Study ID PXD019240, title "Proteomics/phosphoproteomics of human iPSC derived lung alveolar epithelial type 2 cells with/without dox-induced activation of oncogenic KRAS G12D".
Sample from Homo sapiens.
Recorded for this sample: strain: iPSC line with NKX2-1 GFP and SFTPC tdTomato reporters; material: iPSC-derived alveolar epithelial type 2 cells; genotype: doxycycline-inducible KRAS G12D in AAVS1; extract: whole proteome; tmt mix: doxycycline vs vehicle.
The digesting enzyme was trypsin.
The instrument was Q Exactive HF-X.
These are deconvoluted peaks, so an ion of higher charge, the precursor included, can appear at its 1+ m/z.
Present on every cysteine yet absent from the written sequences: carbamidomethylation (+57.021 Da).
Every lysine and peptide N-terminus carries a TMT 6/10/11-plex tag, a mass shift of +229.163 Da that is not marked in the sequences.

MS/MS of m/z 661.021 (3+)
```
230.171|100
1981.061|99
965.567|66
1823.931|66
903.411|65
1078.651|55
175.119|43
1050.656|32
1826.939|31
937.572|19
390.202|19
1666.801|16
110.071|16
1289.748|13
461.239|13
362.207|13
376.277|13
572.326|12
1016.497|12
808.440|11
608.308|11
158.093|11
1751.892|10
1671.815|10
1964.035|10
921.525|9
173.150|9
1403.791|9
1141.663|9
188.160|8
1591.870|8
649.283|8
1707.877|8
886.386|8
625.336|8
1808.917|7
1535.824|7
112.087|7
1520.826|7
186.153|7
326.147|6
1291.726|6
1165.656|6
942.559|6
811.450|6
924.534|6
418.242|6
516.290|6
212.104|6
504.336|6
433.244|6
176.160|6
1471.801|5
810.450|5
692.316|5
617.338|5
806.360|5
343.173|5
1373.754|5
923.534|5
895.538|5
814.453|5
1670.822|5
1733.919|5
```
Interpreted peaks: y1 +R (175.12), y4 +SGV (418.24), y6 +NC (692.32), y7 +N (806.36), y8 +P (903.41), y9 +I (1016.50), y10 +K (1373.75), y11 +F (1520.83), y12 +A (1591.87), b1 +C (390.20), b2 +A (461.24), b3 +F (608.31), b4 +K (965.57), b5 +I (1078.65), b7 +PN (1289.75), b8 +N (1403.79), b11 +CSG (1707.88), y1-NH3 (158.09), y8-NH3 (886.39), a1 (362.21), a2 (433.24), a4 (937.57), a5 (1050.66), prec (1981.06), PNN internal (326.15), immonium R-NH3 (112.09), cleaved tag (230.17)
Candidates, best first:
1. CAFKIPNNCSGVR - very high, 99%
PTMs: only the fixed ones
Molecular formula: C79[13C]8H143N23[15N]2O23S2
Calculated monoisotopic mass: 1980.0439 Da
Explained intensity: 64%